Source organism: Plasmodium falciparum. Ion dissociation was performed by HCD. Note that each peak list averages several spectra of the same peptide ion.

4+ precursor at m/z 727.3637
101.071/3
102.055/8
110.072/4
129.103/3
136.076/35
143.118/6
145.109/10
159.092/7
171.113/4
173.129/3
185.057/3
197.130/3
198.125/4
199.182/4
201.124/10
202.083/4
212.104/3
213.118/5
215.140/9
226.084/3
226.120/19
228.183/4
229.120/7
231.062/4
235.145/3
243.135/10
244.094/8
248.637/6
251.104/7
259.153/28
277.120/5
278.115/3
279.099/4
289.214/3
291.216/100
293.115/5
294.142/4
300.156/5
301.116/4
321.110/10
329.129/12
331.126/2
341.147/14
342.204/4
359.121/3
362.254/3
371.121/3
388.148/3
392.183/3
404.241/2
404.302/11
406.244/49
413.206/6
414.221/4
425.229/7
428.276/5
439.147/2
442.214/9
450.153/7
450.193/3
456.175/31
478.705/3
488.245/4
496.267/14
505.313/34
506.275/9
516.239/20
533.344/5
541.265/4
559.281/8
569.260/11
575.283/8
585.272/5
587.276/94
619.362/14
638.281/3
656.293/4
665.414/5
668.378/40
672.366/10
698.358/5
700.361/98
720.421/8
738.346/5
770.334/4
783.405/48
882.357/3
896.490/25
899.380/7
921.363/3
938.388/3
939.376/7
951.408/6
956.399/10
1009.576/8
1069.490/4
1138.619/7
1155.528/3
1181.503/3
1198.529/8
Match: (itraq4)-NPC(cam)AIPQDDLSNEGIEIIDYVDK(itraq4) (confidence 99%)
Monoisotopic mass: 2905.4259 Da; Share of listed intensity explained: 75%; Bond coverage: 13 of 22
Assigned peaks: 291.22 (y1); 700.36 (b5); 587.28 (b4); 406.24 (y2); 783.41 (y5); 668.38 (y4); 136.08 (imm Y); 505.31 (y3); 456.18 (internal-PQDD); 259.15 (b1); 896.49 (y6); 516.24 (b3); 226.12 (internal-PQ); 341.15 (internal-PQD); 329.13 (internal-PC(cam)A); 569.26 (b4-H2O); 672.37 (a5); 243.14 (internal-IE); 201.12 (internal-LS); 145.11 (intact tag); 442.21 (internal-PC(cam)AI); 215.14 (internal-IE-CO); 559.28 (a4); 244.09 (internal-QD); 1009.58 (y7); 102.06 (imm E); 229.12 (internal-DL); 1138.62 (y8); 251.10 (internal-DY-CO); 143.12 (internal-GI-CO); 300.16 (internal-EGI); 301.12 (internal-NEG); 656.29 (internal-PQDDLS); 171.11 (internal-GI); 488.25 (a3); 231.06 (internal-DD); 279.10 (internal-DY); 342.20 (internal-IID); 202.08 (internal-SN); 198.13 (internal-PQ-CO); 388.15 (internal-SNEG); 1155.53 (b9); 173.13 (internal-LS-CO); 359.12 (internal-QDD); 101.07 (imm Q); 392.18 (internal-IDY); 331.13 (internal-SNE)